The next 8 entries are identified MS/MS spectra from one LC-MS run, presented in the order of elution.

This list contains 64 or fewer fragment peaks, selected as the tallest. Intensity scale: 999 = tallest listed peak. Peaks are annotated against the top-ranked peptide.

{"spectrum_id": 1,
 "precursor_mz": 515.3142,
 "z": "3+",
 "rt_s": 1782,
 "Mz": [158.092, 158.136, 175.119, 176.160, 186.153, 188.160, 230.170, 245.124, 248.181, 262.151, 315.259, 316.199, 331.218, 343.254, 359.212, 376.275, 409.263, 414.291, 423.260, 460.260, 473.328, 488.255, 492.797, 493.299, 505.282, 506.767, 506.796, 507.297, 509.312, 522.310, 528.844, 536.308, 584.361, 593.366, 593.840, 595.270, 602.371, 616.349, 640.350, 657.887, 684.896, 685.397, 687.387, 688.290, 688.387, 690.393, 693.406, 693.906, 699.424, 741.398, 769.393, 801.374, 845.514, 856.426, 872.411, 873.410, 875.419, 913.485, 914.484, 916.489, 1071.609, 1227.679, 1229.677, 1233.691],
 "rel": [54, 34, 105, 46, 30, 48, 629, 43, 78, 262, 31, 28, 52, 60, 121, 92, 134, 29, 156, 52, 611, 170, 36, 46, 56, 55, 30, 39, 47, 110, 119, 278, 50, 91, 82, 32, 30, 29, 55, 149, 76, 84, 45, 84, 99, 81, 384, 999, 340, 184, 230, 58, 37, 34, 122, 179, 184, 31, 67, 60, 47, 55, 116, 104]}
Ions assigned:
  230.170 tag ion
  473.328 y2
  699.424 y4
  536.308 b5^2
  488.255 b2
  423.260 b3^2
  359.212 b1
  528.844 y5^2
  376.275 y1
  593.366 y6^2
  331.218 a1
  460.260 a2
  584.361 y3-18
  509.312 precursor-18^3
  1071.609 b5
  845.514 b3
  602.371 y3
Leading candidate: (tmt)-EEK(tmt)PEPK(tmt)
ID confidence: 99%

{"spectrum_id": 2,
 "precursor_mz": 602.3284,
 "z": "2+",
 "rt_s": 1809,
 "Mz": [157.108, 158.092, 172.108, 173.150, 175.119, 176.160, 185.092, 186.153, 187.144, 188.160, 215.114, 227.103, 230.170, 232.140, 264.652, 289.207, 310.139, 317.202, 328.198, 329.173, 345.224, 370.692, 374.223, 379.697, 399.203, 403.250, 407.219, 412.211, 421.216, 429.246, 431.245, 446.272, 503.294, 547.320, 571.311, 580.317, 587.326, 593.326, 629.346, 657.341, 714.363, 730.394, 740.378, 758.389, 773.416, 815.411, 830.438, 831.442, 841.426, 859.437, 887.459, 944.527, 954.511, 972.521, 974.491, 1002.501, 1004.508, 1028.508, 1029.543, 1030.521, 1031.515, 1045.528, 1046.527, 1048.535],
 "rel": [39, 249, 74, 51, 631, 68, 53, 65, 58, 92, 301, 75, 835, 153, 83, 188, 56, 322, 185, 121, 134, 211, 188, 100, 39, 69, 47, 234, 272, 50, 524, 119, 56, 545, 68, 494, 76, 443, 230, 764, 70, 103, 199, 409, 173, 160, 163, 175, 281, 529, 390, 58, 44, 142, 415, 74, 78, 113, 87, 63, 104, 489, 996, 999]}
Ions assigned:
  230.170 tag ion
  657.341 b5
  175.119 y1
  547.320 y5
  859.437 b7
  431.245 b3
  593.326 precursor-18^2
  758.389 b6
  887.459 y9
  317.202 b1
  215.114 y2-17
  841.426 b7-18
  158.092 y1-17
  629.346 a5
  740.378 b6-18
  374.223 b2
  289.207 a1
  328.198 y3-17
  831.442 a7
  773.416 y7
  830.438 y8
  232.140 y2
  972.521 b8
  345.224 y3
  446.272 y4
  730.394 a6
  1029.543 b9
  227.103 int(PE)
  403.250 a3
  944.527 a8
  429.246 y4-17
  954.511 b8-18
  157.108 y1-18
Leading candidate: (tmt)-SGGPETTLGR
ID confidence: 99%

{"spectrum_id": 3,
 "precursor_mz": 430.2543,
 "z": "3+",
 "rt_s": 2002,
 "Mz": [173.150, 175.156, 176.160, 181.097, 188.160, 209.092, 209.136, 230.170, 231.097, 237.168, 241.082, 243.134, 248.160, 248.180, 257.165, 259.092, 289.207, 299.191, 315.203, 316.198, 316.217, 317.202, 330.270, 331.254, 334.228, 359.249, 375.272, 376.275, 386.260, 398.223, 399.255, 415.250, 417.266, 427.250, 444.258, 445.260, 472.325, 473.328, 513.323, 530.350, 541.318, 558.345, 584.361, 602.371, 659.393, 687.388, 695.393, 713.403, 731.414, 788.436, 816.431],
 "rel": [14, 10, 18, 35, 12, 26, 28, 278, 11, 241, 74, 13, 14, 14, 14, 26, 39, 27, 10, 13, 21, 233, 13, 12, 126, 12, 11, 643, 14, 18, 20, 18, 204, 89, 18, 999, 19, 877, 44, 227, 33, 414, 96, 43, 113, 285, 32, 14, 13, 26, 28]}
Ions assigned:
  445.260 b2
  473.328 y2
  376.275 y1
  558.345 b3
  687.388 b4
  230.170 tag ion
  237.168 y2^2
  317.202 b1
  530.350 a3
  417.266 a2
  659.393 a4
  584.361 y3-18
  427.250 b2-18
  241.082 int(EE-18)
  602.371 y3
  289.207 a1
  541.318 b3-17
  816.431 b5
  788.436 a5
  259.092 int(EE)
  713.403 y4-18
  731.414 y4
  243.134 int(LE)
  359.249 y1-17
  231.097 int(EE-28)
Leading candidate: (tmt)-SQLEEPK(tmt)
ID confidence: 99%

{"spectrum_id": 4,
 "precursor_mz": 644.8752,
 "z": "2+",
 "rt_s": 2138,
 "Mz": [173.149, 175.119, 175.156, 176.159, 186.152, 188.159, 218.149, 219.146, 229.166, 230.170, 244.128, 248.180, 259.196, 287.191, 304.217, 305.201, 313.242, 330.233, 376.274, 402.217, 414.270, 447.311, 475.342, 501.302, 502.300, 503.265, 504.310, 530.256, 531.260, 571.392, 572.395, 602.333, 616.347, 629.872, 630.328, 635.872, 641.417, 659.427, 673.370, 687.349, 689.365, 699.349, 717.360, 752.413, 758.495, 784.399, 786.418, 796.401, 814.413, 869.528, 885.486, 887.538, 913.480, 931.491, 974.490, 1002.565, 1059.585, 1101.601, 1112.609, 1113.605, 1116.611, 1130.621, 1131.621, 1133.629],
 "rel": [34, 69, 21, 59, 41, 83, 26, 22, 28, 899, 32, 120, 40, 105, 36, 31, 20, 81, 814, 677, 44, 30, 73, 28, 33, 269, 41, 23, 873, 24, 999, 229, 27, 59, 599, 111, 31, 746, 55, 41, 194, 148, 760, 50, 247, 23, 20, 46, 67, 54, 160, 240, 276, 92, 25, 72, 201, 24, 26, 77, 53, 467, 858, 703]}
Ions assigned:
  572.395 y3
  230.170 tag ion
  531.260 b3
  376.274 y1
  717.360 b5
  659.427 y4
  402.217 b2
  630.328 b4
  913.480 b7
  503.265 a3
  758.495 y5
  887.538 y6
  602.333 a4
  689.365 a5
  885.486 a7
  699.349 b5-18
  635.872 precursor-18^2
  287.191 b1
  475.342 y2
  1002.565 y7
  814.413 b6
  869.528 y6-18
  796.401 b6-18
  259.196 a1
  641.417 y4-18
  786.418 a6
Leading candidate: (tmt)-GDEVSPVK(tmt)
ID confidence: 99%

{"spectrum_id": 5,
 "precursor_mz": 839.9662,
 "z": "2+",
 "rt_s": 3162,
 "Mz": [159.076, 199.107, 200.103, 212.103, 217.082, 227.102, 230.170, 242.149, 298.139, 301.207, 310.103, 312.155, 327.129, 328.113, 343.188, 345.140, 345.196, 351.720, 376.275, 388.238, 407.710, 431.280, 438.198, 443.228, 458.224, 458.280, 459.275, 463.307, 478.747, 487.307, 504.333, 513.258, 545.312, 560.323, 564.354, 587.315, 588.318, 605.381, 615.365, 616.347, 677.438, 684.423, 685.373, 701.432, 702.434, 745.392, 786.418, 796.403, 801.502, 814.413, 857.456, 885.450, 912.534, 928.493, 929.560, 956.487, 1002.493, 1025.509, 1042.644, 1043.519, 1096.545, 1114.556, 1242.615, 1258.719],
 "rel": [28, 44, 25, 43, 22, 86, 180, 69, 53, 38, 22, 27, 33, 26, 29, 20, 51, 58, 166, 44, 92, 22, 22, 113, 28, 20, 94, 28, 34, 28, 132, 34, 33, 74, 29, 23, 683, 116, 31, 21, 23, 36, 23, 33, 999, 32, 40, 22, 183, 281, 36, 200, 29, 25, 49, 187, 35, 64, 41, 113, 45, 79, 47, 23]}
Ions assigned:
  230.170 tag ion
  376.275 y1
  345.196 b1
  1002.493 b7
  545.312 b3
  745.392 b5
  564.354 y3
  463.307 y2
  677.438 y4
  616.347 b4
  458.280 b2
Leading candidate: (tmt)-DLSAEQELTSK(tmt)
ID confidence: 90%

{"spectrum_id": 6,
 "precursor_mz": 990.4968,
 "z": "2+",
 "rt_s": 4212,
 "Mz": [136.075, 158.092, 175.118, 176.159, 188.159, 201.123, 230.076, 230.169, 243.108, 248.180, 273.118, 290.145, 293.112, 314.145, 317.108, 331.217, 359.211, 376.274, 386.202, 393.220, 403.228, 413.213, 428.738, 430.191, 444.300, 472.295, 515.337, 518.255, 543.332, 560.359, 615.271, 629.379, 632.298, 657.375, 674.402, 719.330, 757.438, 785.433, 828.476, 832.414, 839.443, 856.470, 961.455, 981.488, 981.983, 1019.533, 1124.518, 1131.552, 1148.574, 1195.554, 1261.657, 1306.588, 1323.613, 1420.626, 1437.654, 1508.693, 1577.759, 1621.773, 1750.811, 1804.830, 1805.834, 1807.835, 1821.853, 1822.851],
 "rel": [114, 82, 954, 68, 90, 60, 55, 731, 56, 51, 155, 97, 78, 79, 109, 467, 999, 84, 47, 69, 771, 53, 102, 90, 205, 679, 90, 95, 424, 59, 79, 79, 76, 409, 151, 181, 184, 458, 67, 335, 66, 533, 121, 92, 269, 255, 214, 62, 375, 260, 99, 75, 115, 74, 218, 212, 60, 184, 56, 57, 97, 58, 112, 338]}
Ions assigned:
  359.211 b1
  175.118 y1
  403.228 y3
  230.169 tag ion
  472.295 b2
  856.470 b6
  331.217 a1
  785.433 b5
  543.332 b3
  657.375 b4
  1148.574 b8
  832.414 y7
  981.983 precursor-17^2
  1195.554 y10
  1019.533 b7
  1437.654 y12
  1124.518 y9
  1508.693 y13
  444.300 a2
  1621.773 y14
  757.438 a5
  719.330 y6
  273.118 y2-17
  961.455 y8
  1323.613 y11
  136.075 Y immonium
  317.108 int(SND)
  1261.657 b9
  290.145 y2
  518.255 y4
  981.488 precursor-18^2
  515.337 a3
  430.191 int(LSND)
  158.092 y1-17
  615.271 y5-17
  629.379 a4
  314.145 int(ANQ)
  293.112 int(YE)
  632.298 y5
  1306.588 y11-17
  1420.626 y12-17
  828.476 a6
  839.443 b6-17
  1131.552 b8-17
  1577.759 b12
  201.123 int(LS)
  243.108 int(NQ)
  230.076 int(ND)
  386.202 y3-17
Leading candidate: (tmt)-ELANQAYELSNDIDR
ID confidence: 99%

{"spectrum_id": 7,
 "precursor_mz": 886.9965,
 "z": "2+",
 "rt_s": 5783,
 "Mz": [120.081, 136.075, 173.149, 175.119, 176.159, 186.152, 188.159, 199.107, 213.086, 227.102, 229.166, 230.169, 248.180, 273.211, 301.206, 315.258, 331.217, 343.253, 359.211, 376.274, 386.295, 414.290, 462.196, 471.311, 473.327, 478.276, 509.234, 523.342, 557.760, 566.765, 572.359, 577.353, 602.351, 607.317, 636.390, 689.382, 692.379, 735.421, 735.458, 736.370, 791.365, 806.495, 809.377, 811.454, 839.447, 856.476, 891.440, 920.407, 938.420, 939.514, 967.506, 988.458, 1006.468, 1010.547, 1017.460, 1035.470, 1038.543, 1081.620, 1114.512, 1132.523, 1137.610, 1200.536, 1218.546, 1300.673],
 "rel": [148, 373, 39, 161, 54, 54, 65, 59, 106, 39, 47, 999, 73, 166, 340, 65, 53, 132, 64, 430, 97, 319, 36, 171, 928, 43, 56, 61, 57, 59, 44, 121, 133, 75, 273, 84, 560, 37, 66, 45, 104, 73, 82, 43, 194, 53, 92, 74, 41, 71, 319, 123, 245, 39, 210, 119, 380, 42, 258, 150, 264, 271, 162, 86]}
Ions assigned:
  230.169 tag ion
  473.327 y2
  692.379 b4
  376.274 y1
  1038.543 b7
  136.075 Y immonium
  301.206 b1
  414.290 b2
  967.506 b6
  636.390 y3
  1137.610 b8
  839.447 b5
  273.211 a1
  120.081 F immonium
  577.353 b3
  386.295 a2
  1300.673 b9
  806.495 y5
  939.514 a6
  735.458 y4
  811.454 a5
  1081.620 y7
  1010.547 a7
  462.196 int(DFQA)
Leading candidate: (tmt)-ALYDFQAVYPK(tmt)
ID confidence: 90%

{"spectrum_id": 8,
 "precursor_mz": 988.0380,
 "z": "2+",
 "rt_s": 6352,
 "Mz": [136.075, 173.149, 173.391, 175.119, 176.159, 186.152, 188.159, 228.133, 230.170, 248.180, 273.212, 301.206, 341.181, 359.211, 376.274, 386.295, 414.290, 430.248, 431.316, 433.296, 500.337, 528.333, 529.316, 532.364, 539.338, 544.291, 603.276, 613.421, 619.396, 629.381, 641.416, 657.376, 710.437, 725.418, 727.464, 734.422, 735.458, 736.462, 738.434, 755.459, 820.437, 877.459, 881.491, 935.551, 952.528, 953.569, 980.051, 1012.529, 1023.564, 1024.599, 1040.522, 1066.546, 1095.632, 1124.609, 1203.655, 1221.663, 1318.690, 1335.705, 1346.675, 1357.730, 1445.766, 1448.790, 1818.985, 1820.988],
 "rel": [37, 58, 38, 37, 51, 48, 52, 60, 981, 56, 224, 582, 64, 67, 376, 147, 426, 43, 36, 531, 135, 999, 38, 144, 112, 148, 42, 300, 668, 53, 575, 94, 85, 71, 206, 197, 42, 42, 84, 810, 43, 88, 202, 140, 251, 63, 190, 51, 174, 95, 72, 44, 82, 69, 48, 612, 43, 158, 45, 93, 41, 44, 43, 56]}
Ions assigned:
  230.170 tag ion
  376.274 y1
  544.291 b3
  935.551 y5
  539.338 y2
  657.376 b4
  877.459 b6
  1040.522 b7
  725.418 y3
  359.211 b1
  629.381 a4
  1012.529 a7
  430.248 b2
  820.437 b5
  1318.690 y8
  136.075 Y immonium
Leading candidate: (tmt)-EANLYGYPIWYK(tmt)
ID confidence: 90%

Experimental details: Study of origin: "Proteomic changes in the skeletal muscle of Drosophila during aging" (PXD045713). The analysed material came from Drosophila melanogaster. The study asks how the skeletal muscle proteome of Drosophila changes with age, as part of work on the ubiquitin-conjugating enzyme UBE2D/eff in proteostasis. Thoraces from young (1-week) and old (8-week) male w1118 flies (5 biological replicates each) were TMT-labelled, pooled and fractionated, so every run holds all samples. Conditions of this sample: run type: fraction series; strain: w1118; material: thorax (skeletal muscle), male; mixed conditions: age 1 week and 8 weeks; fraction: 4. Protease for the digest: trypsin. The measurements used Orbitrap Fusion as the mass spectrometer and HCD for fragmentation.